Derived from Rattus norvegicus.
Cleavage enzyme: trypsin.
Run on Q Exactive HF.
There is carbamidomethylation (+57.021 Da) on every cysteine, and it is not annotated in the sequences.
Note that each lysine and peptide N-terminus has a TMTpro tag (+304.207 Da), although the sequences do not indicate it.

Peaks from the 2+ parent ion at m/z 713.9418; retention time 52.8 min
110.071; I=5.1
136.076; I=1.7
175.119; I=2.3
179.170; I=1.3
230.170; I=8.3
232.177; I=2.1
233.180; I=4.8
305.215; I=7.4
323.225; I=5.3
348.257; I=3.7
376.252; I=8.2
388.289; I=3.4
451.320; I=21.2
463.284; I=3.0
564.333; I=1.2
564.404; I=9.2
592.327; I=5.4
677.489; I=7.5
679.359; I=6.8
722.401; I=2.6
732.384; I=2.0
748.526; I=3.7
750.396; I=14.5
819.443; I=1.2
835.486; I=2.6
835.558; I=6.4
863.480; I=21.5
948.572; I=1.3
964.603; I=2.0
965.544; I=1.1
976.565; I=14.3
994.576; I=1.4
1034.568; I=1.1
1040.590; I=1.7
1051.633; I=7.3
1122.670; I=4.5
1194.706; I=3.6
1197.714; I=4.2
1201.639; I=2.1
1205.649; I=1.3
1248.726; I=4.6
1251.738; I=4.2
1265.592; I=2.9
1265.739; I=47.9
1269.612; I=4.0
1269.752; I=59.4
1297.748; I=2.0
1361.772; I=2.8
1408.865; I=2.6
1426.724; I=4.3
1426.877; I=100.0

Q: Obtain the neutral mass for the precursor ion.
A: 1425.869 Da, where the mass equals 2 times (m/z − 1.00728).

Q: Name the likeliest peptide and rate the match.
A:
#1 ASESALLK - firm, 99%

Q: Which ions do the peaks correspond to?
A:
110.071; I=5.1 n/a
136.076; I=1.7 n/a
175.119; I=2.3 n/a
179.170; I=1.3 n/a
230.170; I=8.3 n/a
232.177; I=2.1 n/a
233.180; I=4.8 n/a
305.215; I=7.4 cleaved tag
323.225; I=5.3 n/a
348.257; I=3.7 a1
376.252; I=8.2 b1
388.289; I=3.4 n/a
451.320; I=21.2 y1
463.284; I=3.0 b2
564.333; I=1.2 a3
564.404; I=9.2 y2
592.327; I=5.4 b3
677.489; I=7.5 y3
679.359; I=6.8 b4
722.401; I=2.6 a5
732.384; I=2.0 b5-H2O
748.526; I=3.7 y4
750.396; I=14.5 b5
819.443; I=1.2 n/a
835.486; I=2.6 a6
835.558; I=6.4 y5
863.480; I=21.5 b6
948.572; I=1.3 a7
964.603; I=2.0 y6
965.544; I=1.1 n/a
976.565; I=14.3 b7
994.576; I=1.4 n/a
1034.568; I=1.1 n/a
1040.590; I=1.7 n/a
1051.633; I=7.3 y7
1122.670; I=4.5 n/a
1194.706; I=3.6 n/a
1197.714; I=4.2 n/a
1201.639; I=2.1 n/a
1205.649; I=1.3 n/a
1248.726; I=4.6 n/a
1251.738; I=4.2 n/a
1265.592; I=2.9 n/a
1265.739; I=47.9 n/a
1269.612; I=4.0 n/a
1269.752; I=59.4 n/a
1297.748; I=2.0 n/a
1361.772; I=2.8 n/a
1408.865; I=2.6 n/a
1426.724; I=4.3 n/a
1426.877; I=100.0 precursor

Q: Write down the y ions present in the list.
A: y1, y2, y3, y4, y5, y6 and y7.

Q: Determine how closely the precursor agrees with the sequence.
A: The calculated m/z comes out at 713.9417, for an error of +0.2 ppm.

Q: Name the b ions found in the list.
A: b1, b2, b3, b4, b5, b6 and b7.

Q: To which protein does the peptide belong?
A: Sodium/potassium-transporting ATPase subunit alpha-1 (Atp1a1, P06685), residues 451 to 458; number of other genes with the same peptide: 5.